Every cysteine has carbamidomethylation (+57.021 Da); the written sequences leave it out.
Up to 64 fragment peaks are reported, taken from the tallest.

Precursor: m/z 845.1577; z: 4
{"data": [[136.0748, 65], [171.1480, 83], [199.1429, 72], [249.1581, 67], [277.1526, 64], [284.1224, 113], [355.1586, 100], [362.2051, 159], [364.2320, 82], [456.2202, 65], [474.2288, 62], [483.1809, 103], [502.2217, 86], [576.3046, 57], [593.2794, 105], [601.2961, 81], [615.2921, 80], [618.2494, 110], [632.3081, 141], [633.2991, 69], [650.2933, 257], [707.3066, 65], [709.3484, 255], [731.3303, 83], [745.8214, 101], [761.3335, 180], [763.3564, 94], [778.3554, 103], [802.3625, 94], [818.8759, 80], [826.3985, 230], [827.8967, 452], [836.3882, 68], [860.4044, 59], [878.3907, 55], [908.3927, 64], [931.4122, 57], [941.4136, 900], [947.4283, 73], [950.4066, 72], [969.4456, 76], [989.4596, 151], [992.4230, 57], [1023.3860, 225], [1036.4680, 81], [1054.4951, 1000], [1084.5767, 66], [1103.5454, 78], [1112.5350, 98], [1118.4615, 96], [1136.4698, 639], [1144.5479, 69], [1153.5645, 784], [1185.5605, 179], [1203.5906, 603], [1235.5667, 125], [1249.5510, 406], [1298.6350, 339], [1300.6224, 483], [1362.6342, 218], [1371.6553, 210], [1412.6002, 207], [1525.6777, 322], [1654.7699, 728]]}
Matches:
1. VVYLLGSDDFKDEEIPADAFVIYQGHHGDK (prob. 90%)
Calculated monoisotopic mass: 3376.6252 Da | Intensity explained: 51% | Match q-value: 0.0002 | Neutral mass: 3376.602 Da | Order taken from the database: L4-I15, P16-D18, H27-K30
Interpreted peaks: immonium Y at 136.07; a2 at 171.15; b2 at 199.14; YL-CO internal at 249.16; YL internal at 277.15; PAD internal at 284.12; PADA internal at 355.16; b3 at 362.21; y4 at 456.22; PADAF internal at 502.22; y5 at 593.28; PADAFV internal at 601.30; y6 at 650.29; y7-NH3 at 761.33; y7 at 778.36; y15-H2O++ at 818.88; y15++ at 827.90; y8 at 941.41; y9-H2O at 1036.47; y9 at 1054.50; y10 at 1153.56; y11 at 1300.62; y12 at 1371.66; y15 at 1654.77

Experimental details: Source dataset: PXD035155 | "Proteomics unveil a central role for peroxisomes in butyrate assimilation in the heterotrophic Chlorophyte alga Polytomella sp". Species sampled: Polytomella sp. SAG 198.80. Conditions of this sample: strain: SAG 198.80; material: cells; medium: HAP medium with acetate (1 gC/L); time: exponential growth phase. Digestion was done with trypsin. The instrument used was Q Exactive HF.